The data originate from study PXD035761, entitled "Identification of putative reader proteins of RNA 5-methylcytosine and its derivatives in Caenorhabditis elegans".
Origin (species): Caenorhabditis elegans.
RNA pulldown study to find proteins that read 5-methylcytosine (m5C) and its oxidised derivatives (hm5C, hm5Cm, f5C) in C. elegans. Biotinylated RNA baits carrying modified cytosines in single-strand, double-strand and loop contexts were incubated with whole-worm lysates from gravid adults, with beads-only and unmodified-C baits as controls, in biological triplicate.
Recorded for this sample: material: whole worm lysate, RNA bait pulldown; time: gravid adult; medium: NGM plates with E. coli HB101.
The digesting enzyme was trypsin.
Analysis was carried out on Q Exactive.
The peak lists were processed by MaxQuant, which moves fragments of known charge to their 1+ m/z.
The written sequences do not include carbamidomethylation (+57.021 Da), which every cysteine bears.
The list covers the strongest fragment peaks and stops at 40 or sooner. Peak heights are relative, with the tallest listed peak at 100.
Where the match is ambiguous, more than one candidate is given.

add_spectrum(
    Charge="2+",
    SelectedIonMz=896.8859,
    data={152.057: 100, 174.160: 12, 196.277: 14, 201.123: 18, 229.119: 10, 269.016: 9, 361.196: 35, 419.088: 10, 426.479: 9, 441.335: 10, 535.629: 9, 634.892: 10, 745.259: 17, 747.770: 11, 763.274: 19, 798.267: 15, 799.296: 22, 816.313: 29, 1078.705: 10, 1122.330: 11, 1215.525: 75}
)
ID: DIDSFSSYSDISDWR
Reliability: low, 60%
Competing matches: other [low, 40%]
Ion assignments:
361.196,y2
1215.525,y10
229.119,b2
201.123,a2